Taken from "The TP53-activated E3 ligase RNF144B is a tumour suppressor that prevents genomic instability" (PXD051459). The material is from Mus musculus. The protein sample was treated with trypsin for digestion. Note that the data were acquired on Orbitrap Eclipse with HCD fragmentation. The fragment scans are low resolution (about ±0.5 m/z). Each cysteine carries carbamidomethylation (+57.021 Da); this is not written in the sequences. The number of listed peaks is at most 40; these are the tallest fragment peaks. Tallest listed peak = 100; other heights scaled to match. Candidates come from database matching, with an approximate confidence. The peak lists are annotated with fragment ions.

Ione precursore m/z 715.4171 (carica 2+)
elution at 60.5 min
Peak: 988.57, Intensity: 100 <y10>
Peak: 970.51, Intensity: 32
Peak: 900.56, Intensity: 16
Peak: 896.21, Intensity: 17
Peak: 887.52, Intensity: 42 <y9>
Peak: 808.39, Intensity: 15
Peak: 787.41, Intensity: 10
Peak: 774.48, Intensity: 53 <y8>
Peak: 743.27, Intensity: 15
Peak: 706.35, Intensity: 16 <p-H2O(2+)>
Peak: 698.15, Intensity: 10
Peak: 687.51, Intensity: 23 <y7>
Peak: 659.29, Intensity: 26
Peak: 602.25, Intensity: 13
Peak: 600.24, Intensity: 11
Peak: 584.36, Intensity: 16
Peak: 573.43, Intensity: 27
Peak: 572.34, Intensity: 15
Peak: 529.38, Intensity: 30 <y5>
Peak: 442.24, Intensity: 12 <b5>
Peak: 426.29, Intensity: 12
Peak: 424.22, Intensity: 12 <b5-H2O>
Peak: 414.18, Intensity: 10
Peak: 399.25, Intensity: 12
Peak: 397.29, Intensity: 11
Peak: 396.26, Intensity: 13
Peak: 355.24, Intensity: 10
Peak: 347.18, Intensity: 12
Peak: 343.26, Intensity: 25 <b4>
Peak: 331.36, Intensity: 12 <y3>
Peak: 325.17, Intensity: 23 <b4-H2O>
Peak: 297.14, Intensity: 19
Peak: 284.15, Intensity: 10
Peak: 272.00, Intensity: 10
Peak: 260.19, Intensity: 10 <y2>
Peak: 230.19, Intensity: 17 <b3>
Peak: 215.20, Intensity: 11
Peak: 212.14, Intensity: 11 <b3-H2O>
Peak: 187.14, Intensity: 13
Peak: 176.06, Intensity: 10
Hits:
1. AGTLVTLSSAPTAIK	99%
Modified residues: none
Mass error: +0.6 ppm
Bonds covered: 9 of 14
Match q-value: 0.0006
Protein: Coatomer subunit beta (Copb1, Q9JIF7)
Measured neutral mass: 1428.820 Da
Peptide ends: one end was not made by the enzyme
Stretches of unproven order: A1-T3, S9-A10, P11-T12, I14-K15